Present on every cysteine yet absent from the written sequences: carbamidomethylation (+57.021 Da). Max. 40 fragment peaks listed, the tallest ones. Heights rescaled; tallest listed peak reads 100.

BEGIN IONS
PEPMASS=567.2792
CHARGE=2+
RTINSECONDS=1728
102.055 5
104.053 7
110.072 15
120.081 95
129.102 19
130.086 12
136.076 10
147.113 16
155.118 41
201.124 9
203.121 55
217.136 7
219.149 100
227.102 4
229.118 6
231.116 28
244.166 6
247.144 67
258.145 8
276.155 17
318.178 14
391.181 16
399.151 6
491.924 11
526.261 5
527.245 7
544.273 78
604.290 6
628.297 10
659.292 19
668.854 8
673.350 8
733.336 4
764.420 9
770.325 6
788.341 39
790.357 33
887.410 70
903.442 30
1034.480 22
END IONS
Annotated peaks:
  147.113 y1 +K
  318.178 y3 +GN
  544.273 y5 +PE
  788.341 y7 +ED
  887.410 y8 +V
  1034.480 y9 +F
  247.144 b2 +VF
  129.102 y1-H2O
  130.086 y1-NH3
  526.261 y5-H2O
  527.245 y5-NH3
  770.325 y7-H2O
  219.149 a2
  201.124 internal VE-CO
  227.102 internal PE
  229.118 internal VE
  399.151 internal DPEG
  102.055 Imm-E
  120.081 Imm-F
Best match: VFVEDPEGNK
Probability correct: 99%
PTMs: none
Matched intensity: 62%
Bonds covered: 6 of 9
Species: Homo sapiens
Measured neutral mass: 1132.544 Da

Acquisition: Sample source (organism): Homo sapiens. Experimental condition: method: Q Exactive, LC-MS/MS. Peptide fragmentation: HCD.